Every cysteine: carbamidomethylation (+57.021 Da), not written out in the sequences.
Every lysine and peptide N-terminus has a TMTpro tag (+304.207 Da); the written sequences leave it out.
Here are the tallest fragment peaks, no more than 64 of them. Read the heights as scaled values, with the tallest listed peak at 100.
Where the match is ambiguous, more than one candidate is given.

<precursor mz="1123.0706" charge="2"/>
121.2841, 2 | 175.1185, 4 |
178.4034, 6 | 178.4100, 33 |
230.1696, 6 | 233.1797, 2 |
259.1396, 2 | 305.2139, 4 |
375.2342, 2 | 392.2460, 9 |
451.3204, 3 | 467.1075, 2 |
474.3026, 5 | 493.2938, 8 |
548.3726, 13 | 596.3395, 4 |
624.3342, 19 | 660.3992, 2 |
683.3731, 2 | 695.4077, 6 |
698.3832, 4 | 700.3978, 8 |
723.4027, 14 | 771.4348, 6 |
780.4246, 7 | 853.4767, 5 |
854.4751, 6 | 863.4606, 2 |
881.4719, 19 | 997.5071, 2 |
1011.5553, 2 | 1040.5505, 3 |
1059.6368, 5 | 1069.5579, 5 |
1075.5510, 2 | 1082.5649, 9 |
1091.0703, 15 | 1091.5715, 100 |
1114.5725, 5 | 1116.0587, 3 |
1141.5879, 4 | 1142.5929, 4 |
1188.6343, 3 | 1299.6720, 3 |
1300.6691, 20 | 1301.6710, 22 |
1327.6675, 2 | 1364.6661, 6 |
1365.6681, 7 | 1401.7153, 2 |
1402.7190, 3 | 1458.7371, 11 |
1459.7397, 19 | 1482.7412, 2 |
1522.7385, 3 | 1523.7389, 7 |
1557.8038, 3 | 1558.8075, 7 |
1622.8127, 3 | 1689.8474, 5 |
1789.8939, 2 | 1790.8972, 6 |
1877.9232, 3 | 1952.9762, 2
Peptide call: STMVGTPYWM(ox)APEVVTR
Probability: 99%
Next best: n/a
PTMs: oxidation on M10; Chemical formula: C94[13C]7H158N22[15N]2O29S2; Theoretical neutral mass: 2244.1244 Da; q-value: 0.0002; Observed mass: 2244.127 Da; Order not shown by the fragments: P7-Y8, P12-E13, V15-T16
Assigned peaks:
175.1185  y1
375.2342  y3
474.3026  y4
700.3978  y6
771.4348  y7
1364.6661  y11
1522.7385  y13
392.2460  b1
493.2938  b2
624.3342  b3
723.4027  b4
780.4246  b5
881.4719  b6
1141.5879  b8
1327.6675  b9
259.1396  y2-17
683.3731  y6-17
854.4751  y8-64
1040.5505  y9-64
1300.6691  y11-64
1401.7153  y12-64
1458.7371  y13-64
1557.8038  y14-64
1789.8939  y16-64
863.4606  b6-18
596.3395  a3
695.4077  a4
853.4767  a6
1299.6720  a9
1091.0703  p-64^2
305.2139  intact tag
1142.5929  b8 isotope
1301.6710  y11-64 isotope
1365.6681  y11 isotope
1402.7190  y12-64 isotope
1459.7397  y13-64 isotope

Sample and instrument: The sample is from Homo sapiens. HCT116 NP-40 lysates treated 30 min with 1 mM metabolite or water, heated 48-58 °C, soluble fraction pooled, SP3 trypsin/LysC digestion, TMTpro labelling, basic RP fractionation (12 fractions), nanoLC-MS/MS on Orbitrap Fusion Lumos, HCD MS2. Experimental condition: strain: HCT116; material: cell lysate; extract: soluble fraction after 48-58 °C heat gradient; multiplexed treatments: water control, O-acetyl-ADP-ribose, ADP-ribose, nicotinamide, NAD, AMP (1 mM each). The digest was prepared with trypsin. Instrument: Orbitrap Fusion Lumos; fragmentation: HCD.